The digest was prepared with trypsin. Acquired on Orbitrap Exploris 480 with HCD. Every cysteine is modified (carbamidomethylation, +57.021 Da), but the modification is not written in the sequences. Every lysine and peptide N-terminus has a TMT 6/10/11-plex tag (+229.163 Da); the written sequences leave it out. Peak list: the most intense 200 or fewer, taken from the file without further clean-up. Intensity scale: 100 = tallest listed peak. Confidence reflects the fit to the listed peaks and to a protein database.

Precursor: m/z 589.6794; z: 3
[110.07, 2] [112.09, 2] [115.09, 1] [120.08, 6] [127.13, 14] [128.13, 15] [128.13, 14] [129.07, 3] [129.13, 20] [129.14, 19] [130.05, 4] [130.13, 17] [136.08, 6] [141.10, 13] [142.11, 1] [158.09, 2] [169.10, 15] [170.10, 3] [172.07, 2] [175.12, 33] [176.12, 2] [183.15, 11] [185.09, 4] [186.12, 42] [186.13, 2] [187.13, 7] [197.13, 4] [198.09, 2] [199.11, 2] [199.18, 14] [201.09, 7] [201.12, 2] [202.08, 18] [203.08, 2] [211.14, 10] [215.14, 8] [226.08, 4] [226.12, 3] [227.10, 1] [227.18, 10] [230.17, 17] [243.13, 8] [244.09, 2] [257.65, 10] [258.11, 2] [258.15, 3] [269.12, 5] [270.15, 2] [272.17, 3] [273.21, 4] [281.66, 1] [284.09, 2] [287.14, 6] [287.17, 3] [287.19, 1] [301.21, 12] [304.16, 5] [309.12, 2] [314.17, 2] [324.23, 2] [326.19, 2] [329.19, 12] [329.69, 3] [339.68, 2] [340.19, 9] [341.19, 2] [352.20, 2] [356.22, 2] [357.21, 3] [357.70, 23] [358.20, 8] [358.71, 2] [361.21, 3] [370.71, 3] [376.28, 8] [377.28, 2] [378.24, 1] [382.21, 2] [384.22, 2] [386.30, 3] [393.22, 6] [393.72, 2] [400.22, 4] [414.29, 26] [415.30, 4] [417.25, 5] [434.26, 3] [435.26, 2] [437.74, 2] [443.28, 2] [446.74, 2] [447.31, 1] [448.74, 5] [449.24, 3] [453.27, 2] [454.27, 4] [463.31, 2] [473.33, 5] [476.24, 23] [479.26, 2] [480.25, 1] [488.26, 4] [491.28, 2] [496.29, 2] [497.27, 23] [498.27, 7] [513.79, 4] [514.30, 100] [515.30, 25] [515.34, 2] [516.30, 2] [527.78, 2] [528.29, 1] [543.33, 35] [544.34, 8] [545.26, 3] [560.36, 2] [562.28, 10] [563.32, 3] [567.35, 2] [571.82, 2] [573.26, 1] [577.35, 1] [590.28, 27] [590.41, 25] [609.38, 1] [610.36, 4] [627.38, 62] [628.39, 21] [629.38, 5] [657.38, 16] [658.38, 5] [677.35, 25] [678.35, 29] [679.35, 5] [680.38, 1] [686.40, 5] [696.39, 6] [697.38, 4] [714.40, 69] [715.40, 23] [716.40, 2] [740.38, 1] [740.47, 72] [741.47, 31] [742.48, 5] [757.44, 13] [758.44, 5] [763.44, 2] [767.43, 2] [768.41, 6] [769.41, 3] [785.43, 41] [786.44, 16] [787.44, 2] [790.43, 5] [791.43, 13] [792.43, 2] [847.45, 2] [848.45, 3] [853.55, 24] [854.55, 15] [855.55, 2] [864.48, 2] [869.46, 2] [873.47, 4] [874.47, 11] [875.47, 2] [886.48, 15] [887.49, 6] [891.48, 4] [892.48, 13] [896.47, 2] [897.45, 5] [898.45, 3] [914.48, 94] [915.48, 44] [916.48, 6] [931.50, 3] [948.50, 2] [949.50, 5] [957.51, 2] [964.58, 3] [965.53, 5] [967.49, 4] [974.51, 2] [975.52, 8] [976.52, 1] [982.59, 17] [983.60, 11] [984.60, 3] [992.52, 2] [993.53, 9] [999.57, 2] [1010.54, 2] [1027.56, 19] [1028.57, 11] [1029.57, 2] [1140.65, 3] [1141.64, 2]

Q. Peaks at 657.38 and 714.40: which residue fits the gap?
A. The peaks are 57.02 apart, matching glycine (G) with residue mass 57.02.

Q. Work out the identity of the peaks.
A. 175.12 -> y1 +R; 304.16 -> y2 +E; 417.25 -> y3 +L; 514.30 -> y4 +P; 257.65 -> y4(2+); 627.38 -> y5 +I; 740.47 -> y6 +I; 853.55 -> y7 +I; 982.59 -> y8 +E; 301.21 -> b1 +A; 414.29 -> b2 +L; 543.33 -> b3 +E; 657.38 -> b4 +N; 714.40 -> b5 +G; 785.43 -> b6 +A; 914.48 -> b7 +E; 1027.56 -> b8 +I; 1140.65 -> b9 +I; 158.09 -> y1-17; 287.14 -> y2-17; 400.22 -> y3-17; 496.29 -> y4-18; 497.27 -> y4-17; 609.38 -> y5-18; 610.36 -> y5-17; 964.58 -> y8-18; 696.39 -> b5-18; 697.38 -> b5-17; 767.43 -> b6-18; 768.41 -> b6-17; 896.47 -> b7-18; 897.45 -> b7-17; 1010.54 -> b8-17; 273.21 -> a1; 386.30 -> a2; 515.34 -> a3; 629.38 -> a4; 686.40 -> a5; 757.44 -> a6; 886.48 -> a7; 999.57 -> a8; 129.07 -> internal GA; 172.07 -> internal NG; 183.15 -> internal IP-28; 199.18 -> internal II-28; 201.09 -> internal AE; 211.14 -> internal IP; 215.14 -> internal LE-28; 226.08 -> internal EN-18; 227.18 -> internal II; 243.13 -> internal LE; 244.09 -> internal EN; 258.11 -> internal GAE; 314.17 -> internal AEI; 324.23 -> internal IIP; 340.19 -> internal PLE; 356.22 -> internal EII; 453.27 -> internal IPLE; 112.09 -> imm R-17; 230.17 -> whole tag; 127.13 -> reporter; 128.13 -> reporter; 128.13 -> reporter; 129.13 -> reporter; 129.14 -> reporter; 130.13 -> reporter; 176.12 -> y1 iso1; 258.15 -> y4(2+) iso1; 341.19 -> internal PLE iso1; 415.30 -> b2 iso1; 498.27 -> y4-17 iso1; 515.30 -> y4 iso1; 516.30 -> y4 iso2; 544.34 -> b3 iso1; 628.39 -> y5 iso1; 658.38 -> b4 iso1; 715.40 -> b5 iso1; 716.40 -> b5 iso2; 741.47 -> y6 iso1; 742.48 -> y6 iso2; 758.44 -> a6 iso1; 769.41 -> b6-17 iso1; 786.44 -> b6 iso1; 787.44 -> b6 iso2; 854.55 -> y7 iso1; 855.55 -> y7 iso2; 887.49 -> a7 iso1; 898.45 -> b7-17 iso1; 915.48 -> b7 iso1; 916.48 -> b7 iso2; 983.60 -> y8 iso1; 984.60 -> y8 iso2; 1028.57 -> b8 iso1; 1029.57 -> b8 iso2; 1141.64 -> b9 iso1

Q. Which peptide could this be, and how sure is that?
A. ALENGAEIIIPLER
Posterior probability: 99%

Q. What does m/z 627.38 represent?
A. The peak at m/z 627.38 comes from y5, that is, the last 5 residues (IPLER), charge 1+.